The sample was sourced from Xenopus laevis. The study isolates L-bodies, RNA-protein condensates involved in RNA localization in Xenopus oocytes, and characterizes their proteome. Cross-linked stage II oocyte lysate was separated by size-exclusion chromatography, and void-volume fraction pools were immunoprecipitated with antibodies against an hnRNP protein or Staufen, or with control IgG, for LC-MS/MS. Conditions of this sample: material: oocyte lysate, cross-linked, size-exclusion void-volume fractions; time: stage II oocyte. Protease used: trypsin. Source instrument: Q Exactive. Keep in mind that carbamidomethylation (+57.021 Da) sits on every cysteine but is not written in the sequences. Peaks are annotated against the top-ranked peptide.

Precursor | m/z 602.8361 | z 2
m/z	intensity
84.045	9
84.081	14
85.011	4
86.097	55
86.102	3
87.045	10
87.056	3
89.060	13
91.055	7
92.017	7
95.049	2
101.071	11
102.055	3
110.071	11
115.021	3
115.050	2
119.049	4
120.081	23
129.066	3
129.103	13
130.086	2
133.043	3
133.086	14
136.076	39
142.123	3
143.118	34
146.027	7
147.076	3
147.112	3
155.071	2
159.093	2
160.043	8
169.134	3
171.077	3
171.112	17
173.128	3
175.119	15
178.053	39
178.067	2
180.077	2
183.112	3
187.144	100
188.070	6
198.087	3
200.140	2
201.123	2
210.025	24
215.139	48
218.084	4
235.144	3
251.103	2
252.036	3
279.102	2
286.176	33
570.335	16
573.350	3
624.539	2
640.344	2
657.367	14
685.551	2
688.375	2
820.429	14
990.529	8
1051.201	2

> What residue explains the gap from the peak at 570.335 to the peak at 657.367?
The peaks are 87.032 apart, matching serine (S) with residue mass 87.032.

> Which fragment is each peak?
175.119	y1
570.335	y6
657.367	y7
820.429	y8
990.529	y10
215.139	b2
286.176	b3
640.344	y7-NH3
187.144	a2
101.071	internal AG-CO
129.066	internal AG
143.118	internal AV-CO
171.112	internal AV
251.103	internal YS
86.097	Imm-L/I
136.076	Imm-Y

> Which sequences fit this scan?
TIAVYSPVAAGR
Chance of being right: 0.99
Could also be: none close